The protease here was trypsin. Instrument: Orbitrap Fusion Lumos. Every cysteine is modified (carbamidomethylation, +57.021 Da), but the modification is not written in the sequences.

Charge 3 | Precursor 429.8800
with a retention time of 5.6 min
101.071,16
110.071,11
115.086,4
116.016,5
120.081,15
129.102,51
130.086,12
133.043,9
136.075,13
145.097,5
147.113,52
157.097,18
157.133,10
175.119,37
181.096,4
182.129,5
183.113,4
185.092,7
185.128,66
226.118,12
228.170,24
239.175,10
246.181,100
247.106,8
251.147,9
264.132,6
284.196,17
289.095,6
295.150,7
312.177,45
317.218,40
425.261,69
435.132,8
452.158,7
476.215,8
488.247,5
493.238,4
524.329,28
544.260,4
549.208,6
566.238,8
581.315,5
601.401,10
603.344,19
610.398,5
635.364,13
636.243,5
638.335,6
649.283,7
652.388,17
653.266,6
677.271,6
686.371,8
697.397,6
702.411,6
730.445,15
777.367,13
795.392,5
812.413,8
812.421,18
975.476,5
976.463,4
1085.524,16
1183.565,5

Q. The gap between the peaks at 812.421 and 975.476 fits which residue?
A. With a residue mass of 163.063, tyrosine (Y) matches the gap of 163.055.

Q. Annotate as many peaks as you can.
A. y1+ at 175.12, y2+ at 312.18, y3+ at 425.26, y4+ at 524.33, y5+ at 652.39, y6+ at 812.42, y7+ at 975.48, y7++ at 488.25, b2+ at 185.09, b4+ at 476.22, b5+ at 636.24, b8+ at 976.46, y2-NH3+ at 295.15, y5-NH3+ at 635.36, y6-NH3+ at 795.39, y9-NH3+ at 1183.57, a2+ at 157.10, int. QYC at 452.16, int. PQYC at 549.21, int. PQYCQ at 677.27, Imm-Q at 101.07, Imm-H at 110.07, Imm-C(cam) at 133.04, Imm-Y at 136.08

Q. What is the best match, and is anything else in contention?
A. SPQYCQVIHR
Match probability: 99%